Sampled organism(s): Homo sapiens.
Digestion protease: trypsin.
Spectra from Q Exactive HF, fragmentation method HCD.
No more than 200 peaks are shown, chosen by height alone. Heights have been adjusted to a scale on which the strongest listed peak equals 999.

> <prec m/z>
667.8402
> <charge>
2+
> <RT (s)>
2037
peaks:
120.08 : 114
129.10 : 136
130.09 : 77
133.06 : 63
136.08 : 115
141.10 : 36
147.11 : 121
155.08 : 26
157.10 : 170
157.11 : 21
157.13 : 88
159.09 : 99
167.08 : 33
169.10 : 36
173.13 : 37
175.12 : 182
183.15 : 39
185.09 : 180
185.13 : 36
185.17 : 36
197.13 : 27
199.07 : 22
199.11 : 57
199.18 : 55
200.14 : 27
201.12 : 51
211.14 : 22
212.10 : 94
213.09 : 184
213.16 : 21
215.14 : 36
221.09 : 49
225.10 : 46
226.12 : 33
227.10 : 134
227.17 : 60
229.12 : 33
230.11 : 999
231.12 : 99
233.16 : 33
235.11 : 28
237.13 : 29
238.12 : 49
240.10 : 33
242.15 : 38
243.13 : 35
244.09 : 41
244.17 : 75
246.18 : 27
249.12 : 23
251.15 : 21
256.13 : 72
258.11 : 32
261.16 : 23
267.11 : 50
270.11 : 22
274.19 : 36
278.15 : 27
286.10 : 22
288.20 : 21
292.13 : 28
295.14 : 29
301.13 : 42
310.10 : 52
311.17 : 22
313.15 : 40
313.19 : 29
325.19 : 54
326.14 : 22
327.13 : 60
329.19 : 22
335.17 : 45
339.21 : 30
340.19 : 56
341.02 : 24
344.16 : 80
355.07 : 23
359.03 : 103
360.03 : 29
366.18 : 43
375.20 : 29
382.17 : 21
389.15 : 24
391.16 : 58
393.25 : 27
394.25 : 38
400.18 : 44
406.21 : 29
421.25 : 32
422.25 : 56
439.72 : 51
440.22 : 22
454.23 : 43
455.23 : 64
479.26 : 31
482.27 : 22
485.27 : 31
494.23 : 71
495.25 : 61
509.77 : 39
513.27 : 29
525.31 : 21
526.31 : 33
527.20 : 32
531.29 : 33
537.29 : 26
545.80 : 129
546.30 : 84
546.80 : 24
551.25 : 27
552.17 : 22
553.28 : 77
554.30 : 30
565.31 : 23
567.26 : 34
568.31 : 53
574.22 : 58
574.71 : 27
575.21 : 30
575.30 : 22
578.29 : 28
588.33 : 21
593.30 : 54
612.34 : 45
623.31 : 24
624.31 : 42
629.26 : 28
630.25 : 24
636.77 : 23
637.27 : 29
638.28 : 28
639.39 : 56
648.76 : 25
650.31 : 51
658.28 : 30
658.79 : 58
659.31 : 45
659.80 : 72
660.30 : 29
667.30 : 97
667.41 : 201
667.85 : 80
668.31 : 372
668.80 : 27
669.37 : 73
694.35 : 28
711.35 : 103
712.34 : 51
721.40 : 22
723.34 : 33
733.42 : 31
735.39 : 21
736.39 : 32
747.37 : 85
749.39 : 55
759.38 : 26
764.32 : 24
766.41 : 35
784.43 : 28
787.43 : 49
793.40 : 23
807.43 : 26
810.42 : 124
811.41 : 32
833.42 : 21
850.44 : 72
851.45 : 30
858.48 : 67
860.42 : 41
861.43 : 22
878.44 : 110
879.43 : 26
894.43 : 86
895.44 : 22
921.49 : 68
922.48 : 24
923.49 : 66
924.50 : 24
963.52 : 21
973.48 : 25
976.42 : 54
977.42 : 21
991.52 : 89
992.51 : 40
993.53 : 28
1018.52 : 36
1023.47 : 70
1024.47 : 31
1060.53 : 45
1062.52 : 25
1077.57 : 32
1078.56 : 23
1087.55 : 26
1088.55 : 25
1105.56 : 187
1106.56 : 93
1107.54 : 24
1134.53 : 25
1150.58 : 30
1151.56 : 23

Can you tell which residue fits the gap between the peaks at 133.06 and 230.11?
Subtraction gives 97.05, which matches the residue mass of proline (P) (97.05).

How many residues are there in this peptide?
Peptide length = 13 residues.

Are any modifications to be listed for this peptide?
The answer is no.

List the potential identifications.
{"SPAGSIVHELNPN": 0.99}

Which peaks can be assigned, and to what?
y1 (133.06), y2 (230.11), y3 (344.16), y6 (723.34), y11 (1150.58), y12++ (624.31), b2 (185.09), b3 (256.13), b4 (313.15), b5 (400.18), b6 (513.27), b7 (612.34), b8 (749.39), b8++ (375.20), b9 (878.44), b9++ (439.72), b10 (991.52), b11 (1105.56), b11++ (553.28), y2-H2O (212.10), y2-NH3 (213.09), y3-NH3 (327.13), y10-NH3 (1062.52), b2-H2O (167.08), b3-H2O (238.12), b4-H2O (295.14), b5-H2O (382.17), b6-H2O (495.25), b9-H2O (860.42), b11-H2O (1087.55), b12-NH3++ (593.30), a2 (157.10), a6 (485.27), a8 (721.40), a9 (850.44), a10 (963.52), a11 (1077.57), internal PAG (226.12), internal LNP (325.19), internal VHE (366.18), internal ELNP (454.23), internal IVHE (479.26), internal PAGSIV (525.31), y2 iso1 (231.12), b9++ iso1 (440.22), a9 iso1 (851.45), b9-H2O iso1 (861.43), b10 iso1 (992.51), b11-H2O iso1 (1088.55), b11 iso1 (1106.56)